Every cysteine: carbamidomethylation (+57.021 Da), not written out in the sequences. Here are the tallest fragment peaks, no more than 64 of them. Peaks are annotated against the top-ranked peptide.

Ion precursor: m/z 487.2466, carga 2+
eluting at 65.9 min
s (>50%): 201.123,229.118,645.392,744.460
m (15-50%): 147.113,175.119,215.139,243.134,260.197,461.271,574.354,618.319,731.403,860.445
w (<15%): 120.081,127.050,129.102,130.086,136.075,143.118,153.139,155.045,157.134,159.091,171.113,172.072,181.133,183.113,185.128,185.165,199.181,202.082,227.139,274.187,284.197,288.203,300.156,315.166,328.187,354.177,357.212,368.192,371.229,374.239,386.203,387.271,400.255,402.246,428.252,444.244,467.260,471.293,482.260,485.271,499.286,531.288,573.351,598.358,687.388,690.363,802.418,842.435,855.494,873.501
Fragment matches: 175.12 is y1; 274.19 is y2; 387.27 is y3; 573.35 is y4; 687.39 is y5; 802.42 is y6; 172.07 is b2; 155.05 is b2-17; 159.09 is immonium W
Putative peptide: GNDNWLVR
How sure: fairly confident, 90%
PTMs: none
Explained intensity: 7%
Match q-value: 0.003
Order taken from the database: G1-N2
Apparently also in the isolation window: VEVALSNIK, 2+, precursor 486.79. Ions: 147.11 is y1; 229.12 is b2; 260.20 is y2; 328.19 is b3; 374.24 is y3; 461.27 is y4; 574.35 is y5; 645.39 is y6; 744.46 is y7; 873.50 is y8

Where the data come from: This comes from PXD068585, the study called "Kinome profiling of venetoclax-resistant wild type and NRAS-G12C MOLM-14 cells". Source organism: Homo sapiens. Conditions of this sample: strain: MOLM-14; material: cells; genotype: NRAS G12C; extract: multiplexed kinase inhibitor bead enrichment. The digesting enzyme was trypsin. Instrument: Q Exactive HF; fragmentation: HCD.